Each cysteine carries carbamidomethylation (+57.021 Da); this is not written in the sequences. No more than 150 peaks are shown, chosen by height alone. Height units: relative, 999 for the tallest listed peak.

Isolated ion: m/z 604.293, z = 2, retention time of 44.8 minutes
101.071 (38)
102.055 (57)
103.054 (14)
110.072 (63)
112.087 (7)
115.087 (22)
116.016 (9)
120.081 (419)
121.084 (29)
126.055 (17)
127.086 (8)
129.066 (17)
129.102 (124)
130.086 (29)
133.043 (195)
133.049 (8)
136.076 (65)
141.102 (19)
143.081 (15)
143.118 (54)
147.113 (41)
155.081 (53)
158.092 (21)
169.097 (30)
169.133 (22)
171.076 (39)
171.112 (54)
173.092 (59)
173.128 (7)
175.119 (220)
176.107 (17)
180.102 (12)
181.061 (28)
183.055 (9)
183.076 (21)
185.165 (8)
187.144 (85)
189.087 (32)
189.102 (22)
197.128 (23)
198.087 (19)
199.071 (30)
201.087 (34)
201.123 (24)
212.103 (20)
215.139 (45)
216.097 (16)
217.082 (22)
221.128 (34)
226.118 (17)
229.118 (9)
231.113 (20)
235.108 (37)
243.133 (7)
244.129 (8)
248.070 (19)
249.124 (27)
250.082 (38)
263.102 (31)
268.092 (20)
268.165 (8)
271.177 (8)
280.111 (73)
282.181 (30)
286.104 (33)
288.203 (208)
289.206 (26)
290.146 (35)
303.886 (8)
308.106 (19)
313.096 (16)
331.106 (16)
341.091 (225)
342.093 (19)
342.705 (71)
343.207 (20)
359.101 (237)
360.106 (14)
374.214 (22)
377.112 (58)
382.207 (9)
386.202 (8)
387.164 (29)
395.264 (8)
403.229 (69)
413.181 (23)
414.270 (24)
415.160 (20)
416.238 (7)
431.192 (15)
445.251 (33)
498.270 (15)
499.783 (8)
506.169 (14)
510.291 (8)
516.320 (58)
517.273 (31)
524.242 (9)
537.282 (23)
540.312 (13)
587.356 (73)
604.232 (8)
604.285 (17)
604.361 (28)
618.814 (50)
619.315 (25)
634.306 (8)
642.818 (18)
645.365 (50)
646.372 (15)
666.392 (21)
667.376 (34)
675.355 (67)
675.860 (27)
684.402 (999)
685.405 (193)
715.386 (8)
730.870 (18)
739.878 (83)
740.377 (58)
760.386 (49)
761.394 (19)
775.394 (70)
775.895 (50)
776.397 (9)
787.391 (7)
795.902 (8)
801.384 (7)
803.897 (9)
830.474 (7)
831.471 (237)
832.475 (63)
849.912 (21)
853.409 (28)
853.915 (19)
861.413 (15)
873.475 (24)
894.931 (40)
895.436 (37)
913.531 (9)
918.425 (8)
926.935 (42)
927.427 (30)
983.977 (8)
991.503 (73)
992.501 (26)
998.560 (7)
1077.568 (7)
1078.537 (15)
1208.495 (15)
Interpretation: ESCFPALLDR
ID confidence: 99%
Other candidates: n/a
Modifications: only the fixed ones; Formula: C52H82N14O17S; Backbone bonds with an ion: 8 of 9; Protein match: Alpha-protein kinase 3 (ALPK3, Q96L96); Neutral mass: 1206.571 Da; Order taken from the database: A6-L7
Labelled peaks:
684.402 → y6
120.081 → imm. F
831.471 → y7
359.101 → b3-H2O
175.119 → y1
133.043 → imm. C(cam)
685.405 → y6 isotope
280.111 → int. CF-CO
587.356 → y5
991.503 → y8
342.705 → y6++
403.229 → y3
832.475 → y7 isotope
377.112 → b3
102.055 → a1
290.146 → y2
667.376 → y6-NH3
189.087 → a2
199.071 → b2-H2O
282.181 → int. PAL
169.097 → int. PA
121.084 → imm. F isotope
992.501 → y8 isotope
201.123 → int. LD-CO
217.082 → b2
666.392 → y6-H2O
158.092 → y1-NH3
343.207 → y6++ isotope
248.070 → int. SC
141.102 → int. PA-CO
308.106 → int. CF
1078.537 → y9
506.169 → b4-H2O
360.106 → b3-H2O isotope
229.118 → int. LD
395.264 → int. PALL
386.202 → y3-NH3
510.291 → int. PALLD
416.238 → y7++
112.087 → imm. R-NH3

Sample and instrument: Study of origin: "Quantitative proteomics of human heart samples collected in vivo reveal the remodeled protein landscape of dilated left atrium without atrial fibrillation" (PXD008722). The biological material was derived from Homo sapiens. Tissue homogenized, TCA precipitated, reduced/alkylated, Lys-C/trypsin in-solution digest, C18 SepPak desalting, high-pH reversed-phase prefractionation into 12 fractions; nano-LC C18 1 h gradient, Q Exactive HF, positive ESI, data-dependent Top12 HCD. Protease for the digest: trypsin. The fragmentation method was HCD.